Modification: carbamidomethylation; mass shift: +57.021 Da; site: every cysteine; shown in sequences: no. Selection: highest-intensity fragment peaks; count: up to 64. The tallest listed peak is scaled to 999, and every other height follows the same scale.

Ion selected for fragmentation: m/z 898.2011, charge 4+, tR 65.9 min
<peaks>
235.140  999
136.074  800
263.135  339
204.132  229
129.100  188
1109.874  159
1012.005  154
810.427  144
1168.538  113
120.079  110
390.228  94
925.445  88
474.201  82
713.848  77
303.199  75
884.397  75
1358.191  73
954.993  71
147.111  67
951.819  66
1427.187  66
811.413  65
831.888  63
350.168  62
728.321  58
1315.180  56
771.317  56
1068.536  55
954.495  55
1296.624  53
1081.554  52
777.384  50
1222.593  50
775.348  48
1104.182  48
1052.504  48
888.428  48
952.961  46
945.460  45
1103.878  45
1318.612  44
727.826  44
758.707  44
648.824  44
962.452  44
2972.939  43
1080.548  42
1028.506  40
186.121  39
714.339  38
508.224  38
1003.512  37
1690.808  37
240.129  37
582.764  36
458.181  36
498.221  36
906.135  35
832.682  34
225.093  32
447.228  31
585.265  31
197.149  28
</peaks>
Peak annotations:
  235.140 a2
  136.074 imm. Y
  263.135 b2
  204.132 y2
  129.100 y1-18
  1109.874 y31^3
  1012.005 y18^2
  810.427 y8
  1168.538 y11
  390.228 y4
  925.445 y9
  303.199 y3
  1358.191 y25^2
  954.993 y17^2 isotope
  147.111 y1
  350.168 b3
  1068.536 y19^2
  954.495 y17^2
  1296.624 y12
  777.384 y14^2
  727.826 b14^2
  648.824 y12^2
  962.452 b18^2
  186.121 y2-18
  508.224 b10-18^2
  225.093 int. HS
Proposed peptide: YVSSATEHSAIGNHIDQLIEKKNEDGYSLSVGK
Confidence in the match: confident, 99%
Modifications: none; Mass error: +1.6 ppm; Matched intensity: 69%; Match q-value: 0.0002; Neutral mass: 3588.775 Da; Residues whose order the peaks leave open: Y1-V2, S4-H8, S9-H14, Q17-L18, E20-K21, N23-E24, G26-L29

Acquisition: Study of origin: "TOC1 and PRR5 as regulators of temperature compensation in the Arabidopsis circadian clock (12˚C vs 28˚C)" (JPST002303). Sample organism: Arabidopsis thaliana. Digestion enzyme: trypsin. Tandem mass spectra were obtained on Orbitrap Exploris 480 by means of HCD fragmentation.